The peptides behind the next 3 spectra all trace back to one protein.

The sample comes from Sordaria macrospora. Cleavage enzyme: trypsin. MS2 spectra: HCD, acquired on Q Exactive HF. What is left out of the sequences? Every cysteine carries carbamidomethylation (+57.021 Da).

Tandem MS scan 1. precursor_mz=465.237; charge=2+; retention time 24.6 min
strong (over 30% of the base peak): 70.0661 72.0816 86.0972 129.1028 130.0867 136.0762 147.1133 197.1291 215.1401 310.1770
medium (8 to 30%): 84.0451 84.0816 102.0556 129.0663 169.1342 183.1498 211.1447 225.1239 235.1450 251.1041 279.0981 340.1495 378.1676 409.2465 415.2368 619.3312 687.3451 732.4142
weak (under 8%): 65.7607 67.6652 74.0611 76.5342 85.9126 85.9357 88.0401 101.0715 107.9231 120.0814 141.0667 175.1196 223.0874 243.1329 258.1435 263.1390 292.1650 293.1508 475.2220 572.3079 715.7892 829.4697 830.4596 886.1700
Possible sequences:
  ELDYVYK	0.99
Matched peaks: 72.0816 is imm V, 84.0451 is imm E-H2O, 84.0816 is imm K-NH3, 86.0972 is imm L/I, 88.0401 is imm D, 102.0556 is a1, 129.1028 is y1-H2O, 130.0867 is y1-NH3, 136.0762 is imm Y, 147.1133 is y1, 215.1401 is a2, 225.1239 is b2-H2O, 235.1450 is int YV-CO, 243.1329 is b2, 251.1041 is int DY-CO, 263.1390 is int YV, 279.0981 is int DY, 292.1650 is y2-H2O, 293.1508 is y2-NH3, 310.1770 is y2, 340.1495 is b3-H2O, 378.1676 is int DYV, 409.2465 is y3, 572.3079 is y4, 687.3451 is y5

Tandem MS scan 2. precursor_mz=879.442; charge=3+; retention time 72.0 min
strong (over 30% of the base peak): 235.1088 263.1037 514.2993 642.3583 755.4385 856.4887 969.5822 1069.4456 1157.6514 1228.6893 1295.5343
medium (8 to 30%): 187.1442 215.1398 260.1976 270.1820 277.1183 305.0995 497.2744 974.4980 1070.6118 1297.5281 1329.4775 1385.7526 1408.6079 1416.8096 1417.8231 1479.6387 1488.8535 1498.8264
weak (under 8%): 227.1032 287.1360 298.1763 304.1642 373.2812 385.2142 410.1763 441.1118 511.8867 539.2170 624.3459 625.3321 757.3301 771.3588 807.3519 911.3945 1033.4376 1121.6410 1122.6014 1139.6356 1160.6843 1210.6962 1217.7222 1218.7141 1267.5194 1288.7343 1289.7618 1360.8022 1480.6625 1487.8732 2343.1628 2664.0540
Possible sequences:
  DFFEVCRDPEIASTLTLQPIER	0.99
Matched peaks: 187.1442 is int TL-CO, 215.1398 is int TL, 227.1032 is int PE, 235.1088 is a2, 263.1037 is b2, 277.1183 is int FE, 287.1360 is y2-NH3, 304.1642 is y2, 410.1763 is b3, 497.2744 is y4-NH3, 514.2993 is y4, 539.2170 is b4, 624.3459 is y5-H2O, 625.3321 is y5-NH3, 642.3583 is y5, 755.4385 is y6, 856.4887 is y7, 969.5822 is y8, 1069.4456 is b8, 1070.6118 is y9, 1139.6356 is y10-H2O, 1157.6514 is y10, 1210.6962 is y11-H2O, 1228.6893 is y11, 1295.5343 is b10, 1408.6079 is b11, 1479.6387 is b12

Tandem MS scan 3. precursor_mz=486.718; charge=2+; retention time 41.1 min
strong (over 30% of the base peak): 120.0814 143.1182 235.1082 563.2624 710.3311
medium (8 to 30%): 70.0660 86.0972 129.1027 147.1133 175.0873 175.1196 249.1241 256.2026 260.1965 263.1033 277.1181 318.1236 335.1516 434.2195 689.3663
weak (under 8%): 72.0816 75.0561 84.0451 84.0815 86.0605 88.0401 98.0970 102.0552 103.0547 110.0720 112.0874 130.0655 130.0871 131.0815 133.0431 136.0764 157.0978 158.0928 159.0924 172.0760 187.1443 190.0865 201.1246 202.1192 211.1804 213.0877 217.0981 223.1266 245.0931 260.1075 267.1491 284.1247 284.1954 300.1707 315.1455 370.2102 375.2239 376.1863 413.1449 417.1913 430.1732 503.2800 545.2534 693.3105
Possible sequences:
  DFFEVCR	0.99
Matched peaks: 72.0816 is imm V, 84.0451 is imm E-H2O, 88.0401 is a1, 102.0552 is imm E, 112.0874 is imm R-NH3, 120.0814 is imm F, 133.0431 is imm C(cam), 158.0928 is y1-NH3, 175.1196 is y1, 235.1082 is a2, 245.0931 is b2-H2O, 249.1241 is int FE-CO, 260.1075 is int VC, 263.1033 is b2, 277.1181 is int FE, 318.1236 is y2-NH3, 335.1516 is y2, 376.1863 is int FEV, 417.1913 is y3-NH3, 434.2195 is y3, 545.2534 is y4-H2O, 563.2624 is y4, 693.3105 is y5-NH3, 710.3311 is y5

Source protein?
Uroporphyrinogen decarboxylase (SMACR_04821, A0A8S8ZYJ6).

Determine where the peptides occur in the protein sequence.
DFFEVCR (77-83), DFFEVCRDPEIASTLTLQPIER (77-98), ELDYVYK (158-164).

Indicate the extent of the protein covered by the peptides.
7% (29 of 398 residues).